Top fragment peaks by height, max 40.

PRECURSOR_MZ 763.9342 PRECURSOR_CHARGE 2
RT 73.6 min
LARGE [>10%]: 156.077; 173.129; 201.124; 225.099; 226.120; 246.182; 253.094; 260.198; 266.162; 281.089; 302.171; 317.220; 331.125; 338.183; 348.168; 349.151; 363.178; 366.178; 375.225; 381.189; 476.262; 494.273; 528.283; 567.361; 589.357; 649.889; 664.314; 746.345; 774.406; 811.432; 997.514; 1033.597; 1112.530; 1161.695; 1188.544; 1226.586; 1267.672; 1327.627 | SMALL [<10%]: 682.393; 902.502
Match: LN(+0.98)HKPFTVTIDIK
Estimated probability: 95%
Modified residues: deamidation on N2
Elemental formula: C71H115N17O20
Backbone bonds with an ion: 5 of 12
Stretches of unproven order: L1-H3, P5-V8, T9-I10, I12-K13
What each peak is: [(201.124, "a2"), (225.099, "internal N(+0.98)H-CO"), (253.094, "internal N(+0.98)H"), (260.198, "y2"), (266.162, "internal HK"), (302.171, "internal TVT"), (338.183, "a3"), (348.168, "b3-H2O"), (349.151, "b3-NH3"), (366.178, "b3"), (375.225, "y3"), (381.189, "internal N(+0.98)HK"), (476.262, "b4-H2O"), (494.273, "b4"), (589.357, "y5"), (1033.597, "y9"), (1161.695, "y10"), (1267.672, "b11")]

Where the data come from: The sample was sourced from Bombyx mori. Conditions of this sample: material: whole animal; time: pupa, day 3 post-pupation; stage: pupa. For digestion, trypsin was used. Instrument used: Orbitrap Exploris 480. Fragmentation used: HCD.